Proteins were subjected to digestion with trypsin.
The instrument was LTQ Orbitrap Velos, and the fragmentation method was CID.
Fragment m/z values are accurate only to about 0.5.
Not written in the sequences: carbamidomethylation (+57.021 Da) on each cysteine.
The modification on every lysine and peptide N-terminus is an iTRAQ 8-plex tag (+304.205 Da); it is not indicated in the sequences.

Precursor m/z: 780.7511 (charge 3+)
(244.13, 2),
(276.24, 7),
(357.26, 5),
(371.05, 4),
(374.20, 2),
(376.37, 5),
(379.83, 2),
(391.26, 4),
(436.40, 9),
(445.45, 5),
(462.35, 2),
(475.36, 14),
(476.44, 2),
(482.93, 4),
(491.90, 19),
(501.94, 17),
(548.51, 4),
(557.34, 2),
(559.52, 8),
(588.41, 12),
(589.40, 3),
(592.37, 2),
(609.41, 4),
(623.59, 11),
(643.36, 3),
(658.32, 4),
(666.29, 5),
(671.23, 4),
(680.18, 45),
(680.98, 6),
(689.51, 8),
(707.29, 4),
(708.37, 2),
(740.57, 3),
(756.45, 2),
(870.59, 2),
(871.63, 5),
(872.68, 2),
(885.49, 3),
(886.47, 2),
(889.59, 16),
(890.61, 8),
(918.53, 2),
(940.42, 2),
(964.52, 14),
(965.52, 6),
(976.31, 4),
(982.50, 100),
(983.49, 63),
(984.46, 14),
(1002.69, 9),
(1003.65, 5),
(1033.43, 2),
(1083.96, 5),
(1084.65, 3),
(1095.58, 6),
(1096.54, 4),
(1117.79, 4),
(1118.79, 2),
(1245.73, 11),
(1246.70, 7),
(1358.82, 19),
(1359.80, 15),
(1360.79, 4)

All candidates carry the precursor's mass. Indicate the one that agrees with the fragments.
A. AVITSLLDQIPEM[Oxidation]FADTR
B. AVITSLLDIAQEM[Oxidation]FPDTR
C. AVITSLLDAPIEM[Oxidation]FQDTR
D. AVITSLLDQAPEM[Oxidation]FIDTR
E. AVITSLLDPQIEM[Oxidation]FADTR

A.

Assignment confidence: 99%
Assigned peaks: {"y2": 276.24, "y3": 391.26, "y4": 462.35, "y5": 609.41, "y6": 756.45, "y7": 885.49, "y8": 982.50, "y8++": 491.90, "y9": 1095.58, "y9++": 548.51, "b1": 376.37, "b2": 475.36, "b3": 588.41, "b4": 689.51, "b6": 889.59, "b7": 1002.69, "b7++": 501.94, "b8": 1117.79, "b9": 1245.73, "b9++": 623.59, "b10": 1358.82, "b10++": 680.18, "y3-NH3": 374.20, "y5-NH3": 592.37, "y8-H2O": 964.52, "b6-H2O": 871.63, "b2 M+1": 476.44, "b3 M+1": 589.40, "b6-H2O M+1": 872.68, "y7 M+1": 886.47, "b6 M+1": 890.61, "y8 M+1": 983.49, "b7 M+1": 1003.65, "y9 M+1": 1096.54, "b8 M+1": 1118.79, "b9 M+1": 1246.70, "b10 M+1": 1359.80}